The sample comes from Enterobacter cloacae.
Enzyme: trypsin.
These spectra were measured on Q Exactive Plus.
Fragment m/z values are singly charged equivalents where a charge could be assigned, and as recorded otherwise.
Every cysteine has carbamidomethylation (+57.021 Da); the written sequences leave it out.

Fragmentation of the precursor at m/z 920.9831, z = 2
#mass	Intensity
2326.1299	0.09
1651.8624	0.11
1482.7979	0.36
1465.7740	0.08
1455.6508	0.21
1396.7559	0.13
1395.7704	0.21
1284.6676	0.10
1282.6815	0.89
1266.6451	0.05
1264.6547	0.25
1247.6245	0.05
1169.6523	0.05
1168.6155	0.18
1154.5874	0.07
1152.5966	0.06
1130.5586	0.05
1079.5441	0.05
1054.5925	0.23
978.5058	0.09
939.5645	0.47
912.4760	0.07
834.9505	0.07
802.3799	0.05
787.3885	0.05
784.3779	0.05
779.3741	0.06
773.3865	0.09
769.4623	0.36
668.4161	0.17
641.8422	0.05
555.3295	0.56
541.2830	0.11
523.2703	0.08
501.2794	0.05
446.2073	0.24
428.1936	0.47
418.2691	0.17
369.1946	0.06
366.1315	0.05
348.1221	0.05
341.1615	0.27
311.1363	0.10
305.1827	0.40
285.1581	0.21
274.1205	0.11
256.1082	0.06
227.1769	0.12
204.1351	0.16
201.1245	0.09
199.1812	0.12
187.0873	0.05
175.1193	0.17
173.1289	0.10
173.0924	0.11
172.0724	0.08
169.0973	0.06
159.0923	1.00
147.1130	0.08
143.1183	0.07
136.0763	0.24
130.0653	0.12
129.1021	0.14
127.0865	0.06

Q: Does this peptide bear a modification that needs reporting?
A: No.

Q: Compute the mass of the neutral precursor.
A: Applying (m/z − 1.00728) × 2 yields 1839.952 Da.

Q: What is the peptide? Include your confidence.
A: ATWSINNDGITLHLTGK
ID confidence: firm

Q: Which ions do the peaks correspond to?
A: W immonium at 159.0923; y12 at 1282.6815; y5 at 555.3295; b4-H2O at 428.1936; y9 at 939.5645; y3 at 305.1827; y14 at 1482.7979; y7 at 769.4623; b3-H2O at 341.1615; y12-H2O at 1264.6547; b4 at 446.2073; y10 at 1054.5925; y13 at 1395.7704; y11 at 1168.6155; y6 at 668.4161; y4 at 418.2691; y2 at 204.1351; y1-H2O at 129.1021; y13 iso1 at 1396.7559; b5-H2O at 541.2830; y15-NH3 at 1651.8624; b2 at 173.0924; int(WS) at 274.1205; int(SI-CO) at 173.1289; int(SI) at 201.1245; y14-NH3 at 1465.7740; y1 at 147.1130; y15++ at 834.9505; p-NH3++ at 912.4760; int(WS-H2O) at 256.1082; y12++ at 641.8422; b7 at 787.3885

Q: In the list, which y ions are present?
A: y1, y2, y3, y4, y5, y6, y7, y9, y10, y11, y12, y13, y14 and y15.